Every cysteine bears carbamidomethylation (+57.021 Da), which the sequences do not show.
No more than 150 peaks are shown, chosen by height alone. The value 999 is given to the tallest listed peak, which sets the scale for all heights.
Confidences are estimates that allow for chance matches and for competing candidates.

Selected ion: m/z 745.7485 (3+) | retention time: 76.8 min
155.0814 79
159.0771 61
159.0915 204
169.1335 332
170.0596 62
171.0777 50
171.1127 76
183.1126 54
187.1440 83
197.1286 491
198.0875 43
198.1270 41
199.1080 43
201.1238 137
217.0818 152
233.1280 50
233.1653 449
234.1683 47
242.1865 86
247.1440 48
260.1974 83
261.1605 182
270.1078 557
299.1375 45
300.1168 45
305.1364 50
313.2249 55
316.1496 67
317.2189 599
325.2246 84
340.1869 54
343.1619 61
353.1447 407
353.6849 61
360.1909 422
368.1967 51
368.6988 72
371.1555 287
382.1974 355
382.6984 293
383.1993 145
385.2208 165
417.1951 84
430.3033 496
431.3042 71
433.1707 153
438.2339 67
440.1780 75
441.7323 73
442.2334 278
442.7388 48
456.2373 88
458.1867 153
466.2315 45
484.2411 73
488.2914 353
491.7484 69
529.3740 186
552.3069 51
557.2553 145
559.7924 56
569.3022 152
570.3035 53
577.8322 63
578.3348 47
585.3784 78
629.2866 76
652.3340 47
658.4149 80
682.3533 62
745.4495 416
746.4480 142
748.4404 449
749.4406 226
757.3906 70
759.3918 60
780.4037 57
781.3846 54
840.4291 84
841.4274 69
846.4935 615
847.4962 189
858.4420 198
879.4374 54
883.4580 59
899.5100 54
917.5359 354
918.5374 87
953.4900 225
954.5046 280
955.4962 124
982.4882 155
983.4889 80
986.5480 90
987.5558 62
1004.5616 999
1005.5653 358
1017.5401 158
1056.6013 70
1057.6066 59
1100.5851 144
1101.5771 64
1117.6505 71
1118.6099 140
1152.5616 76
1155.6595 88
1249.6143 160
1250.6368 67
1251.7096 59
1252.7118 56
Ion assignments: 233.1653 = a2 | 234.1683 = a2 M+1 | 242.1865 = y2-H2O | 260.1974 = y2 | 261.1605 = b2 | 270.1078 = internal PGD | 316.1496 = internal SEV | 317.2189 = y3 | 325.2246 = internal KPV | 360.1909 = internal PVY | 371.1555 = internal PGDT | 430.3033 = y4 | 431.3042 = y4 M+1 | 433.1707 = internal YPGD | 484.2411 = internal PGDTL | 488.2914 = internal KPVY | 529.3740 = y5 | 559.7924 = b10 2+ | 585.3784 = b5 | 658.4149 = y6 | 748.4404 = b6 | 749.4406 = b6 M+1 | 780.4037 = b15-H2O 2+ | 846.4935 = y8 | 847.4962 = y8 M+1 | 986.5480 = y10-H2O | 987.5558 = y10-H2O M+1 | 1004.5616 = y10 | 1005.5653 = y10 M+1 | 1017.5401 = b9 | 1100.5851 = b10-H2O | 1117.6505 = y11
Best match: FLKPVYPGDTLASTSEVIGLK (0.95)
Modifications: none | Molecular formula: C104H167N23O31 | Measured neutral mass: 2234.224 Da

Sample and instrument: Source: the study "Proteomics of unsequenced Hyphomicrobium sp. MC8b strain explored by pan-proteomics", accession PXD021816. Organism of origin: Hyphomicrobium sp. MC8b. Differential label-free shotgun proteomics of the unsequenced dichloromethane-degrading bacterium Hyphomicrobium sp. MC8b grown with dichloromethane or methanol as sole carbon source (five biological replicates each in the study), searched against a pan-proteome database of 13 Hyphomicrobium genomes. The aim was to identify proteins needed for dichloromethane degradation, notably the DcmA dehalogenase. Digestion enzyme: trypsin. Mass spectrometer used: Q Exactive HF.